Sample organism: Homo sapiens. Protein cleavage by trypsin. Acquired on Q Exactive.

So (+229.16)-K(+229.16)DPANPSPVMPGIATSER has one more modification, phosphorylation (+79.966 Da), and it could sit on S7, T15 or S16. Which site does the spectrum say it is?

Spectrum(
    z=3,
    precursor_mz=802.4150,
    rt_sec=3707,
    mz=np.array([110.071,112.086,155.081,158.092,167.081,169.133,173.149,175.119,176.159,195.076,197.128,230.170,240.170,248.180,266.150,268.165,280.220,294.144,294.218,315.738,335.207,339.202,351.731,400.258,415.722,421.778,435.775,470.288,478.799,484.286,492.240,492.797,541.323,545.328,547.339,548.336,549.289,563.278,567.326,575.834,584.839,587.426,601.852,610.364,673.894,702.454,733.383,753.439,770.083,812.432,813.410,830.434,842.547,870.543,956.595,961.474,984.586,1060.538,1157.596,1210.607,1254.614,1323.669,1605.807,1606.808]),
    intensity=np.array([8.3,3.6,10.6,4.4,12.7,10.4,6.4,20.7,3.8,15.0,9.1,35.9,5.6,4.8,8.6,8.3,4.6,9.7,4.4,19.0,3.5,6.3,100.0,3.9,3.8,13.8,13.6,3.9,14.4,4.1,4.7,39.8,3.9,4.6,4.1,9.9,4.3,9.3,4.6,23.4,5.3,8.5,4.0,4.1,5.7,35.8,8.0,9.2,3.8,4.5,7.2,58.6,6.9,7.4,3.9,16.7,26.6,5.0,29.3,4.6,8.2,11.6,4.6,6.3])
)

Take y8 at 830.434, y9 at 961.474 and y11 at 1157.596: this evidence fits S7 and not T15. Modification at S7 explains y8 at 830.434, y9 at 961.474 and y11 at 1157.596; modification at S16 does not. The site is S7, that is, (+229.16)-K(+229.16)DPANPS(+79.97)PVMPGIATSER.

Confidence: 0.99
Assignments:
112.086 → Imm-R-17
155.081 → internal PG
158.092 → y1-17
169.133 → internal PV-28
175.119 → y1
197.128 → internal PV
230.170 → cleaved tag
268.165 → internal PGI
294.218 → b1(2+)
339.202 → internal PGIA
351.731 → b2(2+)
400.258 → b3(2+)
415.722 → y8(2+)
435.775 → b4(2+)
484.286 → b5-17(2+)
492.240 → y4
492.797 → b5(2+)
541.323 → b6(2+)
563.278 → y5
575.834 → b7-98(2+)
587.426 → b1
673.894 → b9-98(2+)
702.454 → b2
733.383 → y7
812.432 → y8-18
813.410 → y8-17
830.434 → y8
842.547 → a4
870.543 → b4
956.595 → a5
961.474 → y9
984.586 → b5
1060.538 → y10
1157.596 → y11
1323.669 → y13-98
1605.807 → y16-98
1606.808 → y16-98 M+1